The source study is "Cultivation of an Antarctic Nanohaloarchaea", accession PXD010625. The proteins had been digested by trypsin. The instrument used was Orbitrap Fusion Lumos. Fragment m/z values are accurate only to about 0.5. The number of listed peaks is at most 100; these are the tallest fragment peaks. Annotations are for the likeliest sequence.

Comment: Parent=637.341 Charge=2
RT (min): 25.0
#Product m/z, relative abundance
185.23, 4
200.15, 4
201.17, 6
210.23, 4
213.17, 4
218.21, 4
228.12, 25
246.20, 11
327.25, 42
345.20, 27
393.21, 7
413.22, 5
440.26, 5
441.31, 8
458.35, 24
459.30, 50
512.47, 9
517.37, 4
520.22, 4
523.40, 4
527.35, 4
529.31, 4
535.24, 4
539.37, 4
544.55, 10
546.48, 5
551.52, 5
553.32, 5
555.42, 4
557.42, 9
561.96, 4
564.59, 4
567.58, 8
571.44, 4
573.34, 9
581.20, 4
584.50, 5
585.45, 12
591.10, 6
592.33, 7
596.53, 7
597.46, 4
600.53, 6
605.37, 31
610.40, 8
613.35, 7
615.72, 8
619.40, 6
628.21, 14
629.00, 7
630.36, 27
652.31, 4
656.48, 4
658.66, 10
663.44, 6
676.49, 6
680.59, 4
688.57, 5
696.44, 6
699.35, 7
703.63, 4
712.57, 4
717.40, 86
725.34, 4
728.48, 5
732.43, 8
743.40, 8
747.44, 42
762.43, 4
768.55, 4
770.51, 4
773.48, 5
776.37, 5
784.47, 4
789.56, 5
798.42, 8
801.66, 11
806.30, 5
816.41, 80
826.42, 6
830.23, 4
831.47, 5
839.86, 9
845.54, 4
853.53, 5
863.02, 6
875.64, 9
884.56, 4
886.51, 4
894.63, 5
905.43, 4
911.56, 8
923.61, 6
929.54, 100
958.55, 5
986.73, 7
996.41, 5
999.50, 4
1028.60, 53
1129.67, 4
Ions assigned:
m/z 218.21: a2
m/z 228.12: b2-H2O
m/z 246.20: b2
m/z 327.25: b3-H2O
m/z 345.20: b3
m/z 440.26: b4-H2O
m/z 441.31: y5-H2O or b4-NH3
m/z 458.35: b4
m/z 459.30: y5
m/z 539.37: b5-H2O
m/z 555.42: y6-H2O
m/z 557.42: b5
m/z 573.34: y6
m/z 613.35: y7-NH3
m/z 628.21: prec-H2O(2+)
m/z 630.36: y7
m/z 699.35: y8-H2O
m/z 717.40: y8
m/z 798.42: b8-NH3 or y9-H2O
m/z 816.41: y9
m/z 884.56: a9
m/z 911.56: y10-H2O
m/z 929.54: y10
m/z 1028.60: y11
m/z 1129.67: y12
Shortlist:
1. [Carbamidomethyl]-STVLVSGNPGTGK, 80%
2. something else, 20%